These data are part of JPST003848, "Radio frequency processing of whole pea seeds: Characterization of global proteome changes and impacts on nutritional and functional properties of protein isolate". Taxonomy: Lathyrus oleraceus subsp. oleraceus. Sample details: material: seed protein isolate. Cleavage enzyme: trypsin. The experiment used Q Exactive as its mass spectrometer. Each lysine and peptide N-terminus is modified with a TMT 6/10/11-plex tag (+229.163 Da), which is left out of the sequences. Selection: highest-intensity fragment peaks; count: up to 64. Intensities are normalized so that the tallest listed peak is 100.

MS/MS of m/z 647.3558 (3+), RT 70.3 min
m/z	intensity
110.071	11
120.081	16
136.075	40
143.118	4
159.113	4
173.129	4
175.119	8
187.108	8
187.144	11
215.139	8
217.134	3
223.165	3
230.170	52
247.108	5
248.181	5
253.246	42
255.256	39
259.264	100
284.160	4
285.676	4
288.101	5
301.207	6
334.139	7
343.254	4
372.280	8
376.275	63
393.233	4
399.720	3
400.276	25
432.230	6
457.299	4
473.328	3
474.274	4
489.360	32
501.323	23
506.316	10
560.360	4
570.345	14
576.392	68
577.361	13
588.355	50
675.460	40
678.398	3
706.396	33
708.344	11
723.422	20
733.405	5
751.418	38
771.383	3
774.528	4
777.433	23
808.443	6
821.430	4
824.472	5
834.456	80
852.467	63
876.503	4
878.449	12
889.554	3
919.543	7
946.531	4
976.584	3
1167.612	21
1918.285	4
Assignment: YLAEAVSVGLGNSFQR
Certainty: 99%
Modified residues: only the fixed ones | Calculated monoisotopic mass: 1939.0366 Da | Bonds covered: 10 of 15 | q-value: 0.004 | Species: Pisum sativum | Order not shown by the fragments: S7-V8, G11-Q15
Assigned peaks:
120.081,imm F
136.075,imm Y
175.119,y1
230.170,tag ion
393.233,b1
506.316,b2
577.361,b3
678.398,a4
706.396,b4
708.344,y6
777.433,b5
821.430,y7
876.503,b6
878.449,y8